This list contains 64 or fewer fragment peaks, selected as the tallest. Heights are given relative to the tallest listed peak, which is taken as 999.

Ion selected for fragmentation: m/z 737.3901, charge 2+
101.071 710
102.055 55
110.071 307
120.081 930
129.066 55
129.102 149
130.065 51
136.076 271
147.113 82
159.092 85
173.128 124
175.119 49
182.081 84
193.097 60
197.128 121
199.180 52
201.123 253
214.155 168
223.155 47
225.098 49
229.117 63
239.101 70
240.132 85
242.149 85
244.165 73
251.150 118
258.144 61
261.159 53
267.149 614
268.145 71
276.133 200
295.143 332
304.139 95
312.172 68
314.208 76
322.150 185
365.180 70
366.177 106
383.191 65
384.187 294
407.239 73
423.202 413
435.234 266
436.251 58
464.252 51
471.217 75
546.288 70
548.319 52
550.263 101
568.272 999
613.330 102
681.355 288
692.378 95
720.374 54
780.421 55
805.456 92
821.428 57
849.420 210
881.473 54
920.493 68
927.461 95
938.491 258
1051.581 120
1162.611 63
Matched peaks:
384.187  y3
471.217  y4
568.272  y5
681.355  y6
780.421  y7
881.473  y8
938.491  y9
1051.581  y10
295.143  b2
423.202  b3
229.117  y2-H2O
366.177  y3-H2O
550.263  y5-H2O
1162.611  y11-NH3
267.149  a2
173.128  int TV-CO
201.123  int TV
214.155  int QI-CO
223.155  int HL-CO
225.098  int SH
240.132  int GTV-H2O
242.149  int QI
251.150  int HL
258.144  int GTV
276.133  int FQ
304.139  int PSH-H2O
314.208  int TVL
322.150  int PSH
435.234  int LPSH
101.071  imm Q
110.071  imm H
120.081  imm F
Possible sequences:
1. FFQIGTVLPSHLD, confident
Formula: C70H104N16O19
Calculated mass: 1472.7664 Da
Error: -0.5 ppm
Bonds covered: 9 of 12
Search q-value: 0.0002
Measured neutral mass: 1472.766 Da
Peptide ends: one end was not made by the enzyme
Stretches of unproven order: H11-D13

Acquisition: The sample derives from Drosophila melanogaster. Digestion protease: trypsin. Fragmentation by HCD; spectra measured on Q Exactive.